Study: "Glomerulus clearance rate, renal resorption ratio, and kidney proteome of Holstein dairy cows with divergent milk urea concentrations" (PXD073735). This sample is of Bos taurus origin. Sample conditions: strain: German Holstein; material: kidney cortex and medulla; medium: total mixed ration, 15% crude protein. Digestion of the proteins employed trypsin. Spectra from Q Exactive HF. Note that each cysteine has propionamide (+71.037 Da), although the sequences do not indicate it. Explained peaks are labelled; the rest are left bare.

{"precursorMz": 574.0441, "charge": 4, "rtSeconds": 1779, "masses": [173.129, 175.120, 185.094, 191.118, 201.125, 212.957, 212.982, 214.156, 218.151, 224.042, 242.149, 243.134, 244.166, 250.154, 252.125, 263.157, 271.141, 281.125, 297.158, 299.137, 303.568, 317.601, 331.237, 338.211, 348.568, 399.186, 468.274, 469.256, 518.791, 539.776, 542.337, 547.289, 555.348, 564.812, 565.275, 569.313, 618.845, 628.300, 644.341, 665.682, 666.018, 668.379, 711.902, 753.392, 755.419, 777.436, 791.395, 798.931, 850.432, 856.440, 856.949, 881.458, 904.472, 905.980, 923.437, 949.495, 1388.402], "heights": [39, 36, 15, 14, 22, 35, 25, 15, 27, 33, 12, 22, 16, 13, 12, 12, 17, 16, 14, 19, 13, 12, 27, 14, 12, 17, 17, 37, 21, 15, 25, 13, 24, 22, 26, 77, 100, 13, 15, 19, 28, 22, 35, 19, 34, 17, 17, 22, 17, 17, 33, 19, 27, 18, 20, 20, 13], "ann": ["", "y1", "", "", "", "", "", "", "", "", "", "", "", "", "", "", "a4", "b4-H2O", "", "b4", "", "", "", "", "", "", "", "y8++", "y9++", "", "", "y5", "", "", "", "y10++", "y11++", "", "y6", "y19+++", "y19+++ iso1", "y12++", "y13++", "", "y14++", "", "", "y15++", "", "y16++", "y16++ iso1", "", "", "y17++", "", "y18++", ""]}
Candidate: GPGSPSVDSSSVVTVHRPSTPSR
Certainty: 99%
Modifications: none
Chemical formula: C95H157N31O35
Theoretical neutral mass: 2292.1458 Da
Error: +0.6 ppm
Matched intensity: 46%
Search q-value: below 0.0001
From protein: FHF complex subunit HOOK-interacting protein 1B (FHIP1B, A7YY62)
Protein positions: 479-501
Species: Bos taurus
Precursor neutral mass: 2292.147 Da
Order not shown by the fragments: G1-S4, H16-R17, S19-S22